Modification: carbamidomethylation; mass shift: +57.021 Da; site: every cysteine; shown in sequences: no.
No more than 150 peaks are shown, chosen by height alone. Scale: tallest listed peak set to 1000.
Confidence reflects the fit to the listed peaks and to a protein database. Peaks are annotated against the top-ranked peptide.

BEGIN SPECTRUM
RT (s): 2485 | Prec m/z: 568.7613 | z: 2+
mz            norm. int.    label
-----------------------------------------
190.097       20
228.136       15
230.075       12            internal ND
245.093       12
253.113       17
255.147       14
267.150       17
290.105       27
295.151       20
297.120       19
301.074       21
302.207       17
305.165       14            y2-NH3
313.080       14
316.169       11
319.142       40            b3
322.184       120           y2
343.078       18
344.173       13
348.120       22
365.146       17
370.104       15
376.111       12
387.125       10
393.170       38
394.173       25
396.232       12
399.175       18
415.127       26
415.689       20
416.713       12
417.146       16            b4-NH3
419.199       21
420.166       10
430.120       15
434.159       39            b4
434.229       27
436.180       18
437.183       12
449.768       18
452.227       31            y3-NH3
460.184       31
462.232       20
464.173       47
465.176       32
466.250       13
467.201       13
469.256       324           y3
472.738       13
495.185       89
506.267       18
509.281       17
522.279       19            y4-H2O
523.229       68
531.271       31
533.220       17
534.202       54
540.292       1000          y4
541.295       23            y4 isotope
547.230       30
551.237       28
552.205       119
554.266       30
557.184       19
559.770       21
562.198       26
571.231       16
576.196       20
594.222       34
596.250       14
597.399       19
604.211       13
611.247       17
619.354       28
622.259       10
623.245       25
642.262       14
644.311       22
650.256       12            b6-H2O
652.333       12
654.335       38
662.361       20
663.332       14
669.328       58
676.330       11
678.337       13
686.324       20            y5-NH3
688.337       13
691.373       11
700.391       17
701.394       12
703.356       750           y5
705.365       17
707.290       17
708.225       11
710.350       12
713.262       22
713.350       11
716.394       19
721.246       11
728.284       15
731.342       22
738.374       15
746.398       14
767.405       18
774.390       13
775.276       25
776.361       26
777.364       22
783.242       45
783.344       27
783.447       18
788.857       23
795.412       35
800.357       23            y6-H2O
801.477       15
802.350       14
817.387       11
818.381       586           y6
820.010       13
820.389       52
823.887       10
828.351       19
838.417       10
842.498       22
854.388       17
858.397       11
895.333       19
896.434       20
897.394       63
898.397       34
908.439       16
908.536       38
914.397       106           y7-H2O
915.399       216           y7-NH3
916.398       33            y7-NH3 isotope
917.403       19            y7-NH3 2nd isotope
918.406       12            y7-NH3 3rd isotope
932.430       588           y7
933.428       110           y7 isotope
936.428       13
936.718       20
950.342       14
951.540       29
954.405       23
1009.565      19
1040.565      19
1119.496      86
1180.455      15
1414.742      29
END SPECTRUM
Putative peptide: GFNDYAFFR
ID confidence: very high
Mods: none
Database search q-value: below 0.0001
Source protein: Membrane associated serine protease, rhomboid family (SAMN05444388_11432, A0A1M6XYG3)
Protein positions: 19-27
Protein's organism: Flavobacterium johnsoniae
Precursor neutral mass: 1135.508 Da
Order taken from the database: G1-F2, F8-R9

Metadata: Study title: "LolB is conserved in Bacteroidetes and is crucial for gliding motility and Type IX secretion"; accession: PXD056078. The sample derives from Flavobacterium johnsoniae. The digesting enzyme was trypsin. Data were collected on timsTOF Pro.